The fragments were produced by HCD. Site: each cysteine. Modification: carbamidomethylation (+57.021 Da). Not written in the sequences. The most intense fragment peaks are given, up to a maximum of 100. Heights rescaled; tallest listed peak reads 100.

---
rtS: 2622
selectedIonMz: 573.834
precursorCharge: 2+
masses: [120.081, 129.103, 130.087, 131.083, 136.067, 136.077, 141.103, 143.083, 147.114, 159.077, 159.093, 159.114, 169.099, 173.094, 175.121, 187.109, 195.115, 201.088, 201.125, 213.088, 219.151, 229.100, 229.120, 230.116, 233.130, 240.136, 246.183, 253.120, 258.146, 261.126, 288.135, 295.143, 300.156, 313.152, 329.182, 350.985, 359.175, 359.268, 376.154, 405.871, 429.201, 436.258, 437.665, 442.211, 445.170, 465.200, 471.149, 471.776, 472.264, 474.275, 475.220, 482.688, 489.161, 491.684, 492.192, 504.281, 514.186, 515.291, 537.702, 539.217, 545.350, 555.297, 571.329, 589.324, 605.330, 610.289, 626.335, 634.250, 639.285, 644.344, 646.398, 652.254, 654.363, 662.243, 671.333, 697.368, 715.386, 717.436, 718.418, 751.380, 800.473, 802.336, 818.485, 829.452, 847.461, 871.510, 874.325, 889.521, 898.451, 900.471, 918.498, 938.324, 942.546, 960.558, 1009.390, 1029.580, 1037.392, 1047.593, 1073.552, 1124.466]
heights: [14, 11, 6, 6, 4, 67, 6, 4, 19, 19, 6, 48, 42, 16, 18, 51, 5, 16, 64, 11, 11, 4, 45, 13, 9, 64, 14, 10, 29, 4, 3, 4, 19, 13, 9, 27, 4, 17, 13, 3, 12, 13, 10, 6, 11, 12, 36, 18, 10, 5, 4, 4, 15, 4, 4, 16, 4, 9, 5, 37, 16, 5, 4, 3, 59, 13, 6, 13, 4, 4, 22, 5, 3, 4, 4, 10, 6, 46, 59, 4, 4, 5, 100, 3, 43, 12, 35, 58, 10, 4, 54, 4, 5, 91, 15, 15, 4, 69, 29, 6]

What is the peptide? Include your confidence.
  VSAATATWLVK, probability 0.99

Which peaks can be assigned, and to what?
| m/z | ion |
|---|---|
| 818.49 | y7 |
| 960.56 | y9 |
| 1047.59 | y10 |
| 240.14 | b3-H2O |
| 889.52 | y8 |
| 187.11 | b2 |
| 159.11 | a2 |
| 717.44 | y6 |
| 169.10 | b2-H2O |
| 258.15 | b3 |
| 646.40 | y5 |
| 147.11 | y1 |
| 159.08 | internal SA |
| 471.78 | y9-H2O^2+ |
| 359.27 | y3 |
| 545.35 | y4 |
| 173.09 | internal AT |
| 1029.58 | y10-H2O |
| 246.18 | y2 |
| 230.12 | internal SAA |
| 436.26 | y8-H2O^2+ |
| 871.51 | y8-H2O |
| 129.10 | y1-H2O |
| 329.18 | b4 |
| 515.29 | y10-H2O^2+ |
| 131.08 | internal SA-CO |
| 130.09 | y1-NH3 |
| 159.09 | W immonium |
| 942.55 | y9-H2O |
| 800.47 | y7-H2O |
| 143.08 | internal AA |
| 359.18 | internal ATW |
| 288.14 | internal TW |

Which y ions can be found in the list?
y1, y2, y3, y4, y5, y6, y7, y8, y9 and y10.

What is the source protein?
RUS family member 1 (RUSF1, Q96GQ5), residues 128 to 138.